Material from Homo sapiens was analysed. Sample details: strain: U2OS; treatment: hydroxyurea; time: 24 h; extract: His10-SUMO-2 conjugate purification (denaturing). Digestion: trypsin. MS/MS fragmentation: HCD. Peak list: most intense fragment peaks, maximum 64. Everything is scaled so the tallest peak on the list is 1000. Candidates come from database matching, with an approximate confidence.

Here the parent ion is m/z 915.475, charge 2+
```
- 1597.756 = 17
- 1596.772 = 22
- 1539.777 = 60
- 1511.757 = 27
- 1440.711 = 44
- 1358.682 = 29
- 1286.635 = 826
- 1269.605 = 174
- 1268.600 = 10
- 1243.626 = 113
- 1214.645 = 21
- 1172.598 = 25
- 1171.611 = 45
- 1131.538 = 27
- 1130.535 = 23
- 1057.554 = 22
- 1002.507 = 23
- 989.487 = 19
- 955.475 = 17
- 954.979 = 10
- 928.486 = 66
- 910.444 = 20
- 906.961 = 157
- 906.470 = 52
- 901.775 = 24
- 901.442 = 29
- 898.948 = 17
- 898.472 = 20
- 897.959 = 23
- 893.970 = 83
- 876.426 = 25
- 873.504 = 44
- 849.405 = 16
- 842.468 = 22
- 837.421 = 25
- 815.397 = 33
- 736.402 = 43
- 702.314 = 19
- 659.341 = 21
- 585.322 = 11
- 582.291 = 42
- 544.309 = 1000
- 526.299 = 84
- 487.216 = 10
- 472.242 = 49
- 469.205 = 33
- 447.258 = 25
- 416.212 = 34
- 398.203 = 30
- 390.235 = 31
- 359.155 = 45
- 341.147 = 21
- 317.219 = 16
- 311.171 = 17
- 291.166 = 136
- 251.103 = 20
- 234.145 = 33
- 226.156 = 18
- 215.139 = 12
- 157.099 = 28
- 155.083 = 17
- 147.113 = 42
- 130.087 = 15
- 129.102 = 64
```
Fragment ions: 129.102 -> a1 | 130.087 -> y1-NH3 | 147.113 -> y1 | 155.083 -> int. PG | 157.099 -> b1 | 215.139 -> int. IT | 234.145 -> y2 | 291.166 -> y3 | 311.171 -> int. PGVG | 341.147 -> b3-H2O | 359.155 -> b3 | 390.235 -> y4 | 398.203 -> int. PGVGS | 447.258 -> y5 | 472.242 -> b4 | 526.299 -> y6-H2O | 544.309 -> y6 | 585.322 -> b5 | 659.341 -> y7 | 736.402 -> y14(2+) | 837.421 -> y16(2+) | 842.468 -> b7 | 906.470 -> p-H2O(2+) | 906.961 -> p-NH3(2+) | 1057.554 -> b9 | 1171.611 -> b10 | 1268.600 -> b11-H2O | 1269.605 -> b11-NH3 | 1286.635 -> b11 | 1358.682 -> y13 | 1440.711 -> b13 | 1539.777 -> b14 | 1596.772 -> b15
ID: [Carbamyl]-ISDIITRNTNDPGVGSK
ID confidence: 0.99
Formula: C75H128N24O29; Organism: Homo sapiens; Residues the ladder does not order: S2-D3, T6-R7, N8-T9